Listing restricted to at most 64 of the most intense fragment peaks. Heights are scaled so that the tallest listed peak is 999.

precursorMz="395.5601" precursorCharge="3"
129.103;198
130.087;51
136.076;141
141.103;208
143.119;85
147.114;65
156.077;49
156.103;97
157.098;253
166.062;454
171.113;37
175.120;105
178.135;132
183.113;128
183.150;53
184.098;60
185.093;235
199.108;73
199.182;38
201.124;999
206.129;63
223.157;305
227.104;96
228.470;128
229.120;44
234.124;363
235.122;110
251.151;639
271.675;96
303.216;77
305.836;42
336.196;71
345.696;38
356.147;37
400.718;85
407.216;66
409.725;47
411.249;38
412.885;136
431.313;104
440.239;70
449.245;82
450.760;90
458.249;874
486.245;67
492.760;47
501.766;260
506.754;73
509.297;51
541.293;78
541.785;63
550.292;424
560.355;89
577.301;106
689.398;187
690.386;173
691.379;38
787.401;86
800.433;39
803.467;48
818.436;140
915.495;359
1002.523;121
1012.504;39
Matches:
1. IGNPLLHQHR 0.90
Modified residues: none | Elemental formula: C52H85N19O13 | Theoretical neutral mass: 1183.6574 Da | Mass error: +0.9 ppm | Cleavages seen: 7 of 9 | Protein match: Protein phosphatase 1D (PPM1D, O15297) | Protein positions: 590-599 | Measured neutral mass: 1183.658 Da | Order not shown by the fragments: I1-G2, Q8-H9
Annotated peaks: {"y5": 690.386, "y4": 577.301, "y1": 175.120, "y7(2+)": 450.760, "a2": 143.119, "y3": 440.239, "y6": 803.467, "y5(2+)": 345.696, "b2": 171.113}
Further peaks fit a co-eluting peptide: DLLHPSPEEEKRK, 4+, precursor 395.21. Ions: y1 147.114, b2 229.120, y2 303.216, y3 431.313, y4 560.355, y5 689.398, y6 818.436, y7 915.495, y8 1002.523

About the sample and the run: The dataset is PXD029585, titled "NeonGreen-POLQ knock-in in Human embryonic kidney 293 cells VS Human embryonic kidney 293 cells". In terms of species, the sample is from Homo sapiens. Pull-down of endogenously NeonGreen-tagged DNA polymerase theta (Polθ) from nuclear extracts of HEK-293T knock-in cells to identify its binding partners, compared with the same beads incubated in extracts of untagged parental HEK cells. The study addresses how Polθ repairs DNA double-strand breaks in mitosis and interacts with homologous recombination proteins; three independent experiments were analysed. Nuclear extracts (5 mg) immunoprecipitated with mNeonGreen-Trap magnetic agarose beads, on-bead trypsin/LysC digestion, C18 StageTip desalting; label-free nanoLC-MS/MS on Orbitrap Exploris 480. Experimental condition: strain: HEK-293T; material: nuclear extract; extract: mNeonGreen-Trap immunoprecipitation. The digest was prepared with trypsin. Spectra from Orbitrap Exploris 480, fragmentation method HCD.